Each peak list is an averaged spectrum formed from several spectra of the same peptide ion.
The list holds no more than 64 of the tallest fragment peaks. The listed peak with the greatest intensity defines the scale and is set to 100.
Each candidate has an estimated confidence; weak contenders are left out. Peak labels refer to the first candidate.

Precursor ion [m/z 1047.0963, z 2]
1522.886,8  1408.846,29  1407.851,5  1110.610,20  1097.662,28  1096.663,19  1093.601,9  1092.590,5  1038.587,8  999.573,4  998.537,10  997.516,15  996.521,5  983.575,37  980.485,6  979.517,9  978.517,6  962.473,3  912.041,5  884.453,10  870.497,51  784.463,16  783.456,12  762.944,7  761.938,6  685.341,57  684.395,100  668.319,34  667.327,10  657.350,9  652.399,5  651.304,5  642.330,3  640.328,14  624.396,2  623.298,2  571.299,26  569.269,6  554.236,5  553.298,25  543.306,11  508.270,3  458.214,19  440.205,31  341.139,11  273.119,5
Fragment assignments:
  684.395 y6
  783.456 y7 +V
  870.497 y8 +S
  983.575 y9 +I
  1096.663 y10 +I
  1407.851 y13 +PTL
  1522.886 y14 +N(deam)
  761.938 y14^2
  458.214 b5
  571.299 b6 +L
  884.453 b9 +N(deam)PT
  997.516 b10 +L
  1110.610 b11 +I
  273.119 y2-17
  341.139 b4-18
  440.205 b5-18
  553.298 b6-18
  668.319 b7-18
  979.517 b10-18
  980.485 b10-17
  1092.590 b11-18
  1093.601 b11-17
  543.306 a6
  1038.587 prec-17^2
Hits: {"GDVSVLN(deam)PTLIISVPAILDR": 0.90}
Mods: deamidation on N7 | Share of listed intensity explained: 67%

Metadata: Material from Zea mays was analysed. Ions fragmented via CID.